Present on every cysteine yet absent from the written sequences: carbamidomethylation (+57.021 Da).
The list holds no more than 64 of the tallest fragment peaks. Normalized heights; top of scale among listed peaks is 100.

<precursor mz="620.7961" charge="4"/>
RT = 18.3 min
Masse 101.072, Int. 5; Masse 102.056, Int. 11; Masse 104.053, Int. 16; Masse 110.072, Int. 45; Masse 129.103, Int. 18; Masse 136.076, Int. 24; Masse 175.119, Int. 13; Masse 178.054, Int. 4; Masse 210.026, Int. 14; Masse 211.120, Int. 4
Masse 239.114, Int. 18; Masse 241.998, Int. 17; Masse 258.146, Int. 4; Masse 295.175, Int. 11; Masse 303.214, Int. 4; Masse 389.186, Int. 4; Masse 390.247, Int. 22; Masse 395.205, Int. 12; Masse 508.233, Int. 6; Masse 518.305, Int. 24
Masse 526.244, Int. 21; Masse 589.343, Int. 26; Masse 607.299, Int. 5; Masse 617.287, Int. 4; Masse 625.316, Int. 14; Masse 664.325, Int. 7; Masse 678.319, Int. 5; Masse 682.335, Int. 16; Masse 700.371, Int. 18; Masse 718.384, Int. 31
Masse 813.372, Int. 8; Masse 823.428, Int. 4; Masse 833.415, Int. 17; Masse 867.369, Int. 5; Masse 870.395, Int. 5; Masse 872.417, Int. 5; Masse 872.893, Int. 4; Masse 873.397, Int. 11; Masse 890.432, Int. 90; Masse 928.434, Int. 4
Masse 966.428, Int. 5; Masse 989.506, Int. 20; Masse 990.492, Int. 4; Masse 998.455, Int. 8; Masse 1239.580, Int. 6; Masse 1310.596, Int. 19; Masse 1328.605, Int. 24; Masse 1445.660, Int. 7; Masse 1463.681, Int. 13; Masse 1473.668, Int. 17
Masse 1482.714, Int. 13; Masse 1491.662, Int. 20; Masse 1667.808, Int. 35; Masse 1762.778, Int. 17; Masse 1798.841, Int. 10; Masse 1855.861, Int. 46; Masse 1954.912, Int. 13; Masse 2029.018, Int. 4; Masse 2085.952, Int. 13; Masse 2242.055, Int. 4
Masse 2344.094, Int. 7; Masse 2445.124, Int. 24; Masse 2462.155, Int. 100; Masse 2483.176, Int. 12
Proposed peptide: HTGVMVGMGQKDSYVGDEAQSKR, firm, 99%
Calculated mass: 2479.1584 Da; Precursor mass error: -1.2 ppm; Intensity explained: 77%; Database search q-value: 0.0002; Order not fixed by the main ion series: H1-T2, G3-V4, K11-D12
Annotation: 890.432 is y8+, 1855.861 is y17+, 110.072 is Imm-H, 1667.808 is y15+, 718.384 is y6+, 589.343 is y5+, 1328.605 is b13+, 518.305 is y4+, 136.076 is Imm-Y, 390.247 is y3+, 526.244 is b5+, 1491.662 is b14+, 989.506 is y9+, 1310.596 is b13-H2O+, 239.114 is b2+, 700.371 is y6-H2O+, 1473.668 is b14-H2O+, 833.415 is y7+, 1762.778 is b17+, 682.335 is b7+, 104.053 is Imm-M, 625.316 is b6+, 1954.912 is y18+, 1482.714 is y13+, 2085.952 is y19+, 1463.681 is a14+, 175.119 is y1+, 395.205 is b4+, 873.397 is y8-NH3+, 295.175 is y5++, 102.056 is Imm-E, 1798.841 is y16+, 998.455 is b10+, 813.372 is b8+, 664.325 is b7-H2O+, 1239.580 is y11+, 508.233 is b5-H2O+, 872.417 is y8-H2O+, 607.299 is b6-H2O+, 101.072 is Imm-Q, 870.395 is b9+, 258.146 is int(TGV), 389.186 is int(TGVM), 872.893 is b17-H2O++, 211.120 is a2+, 928.434 is y17++, 2242.055 is y21+, 303.214 is y2+

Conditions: Species of origin: Acanthamoeba castellanii str. Neff. Sample details: strain: Neff; material: purified mature cyst walls. Digestion enzyme: trypsin.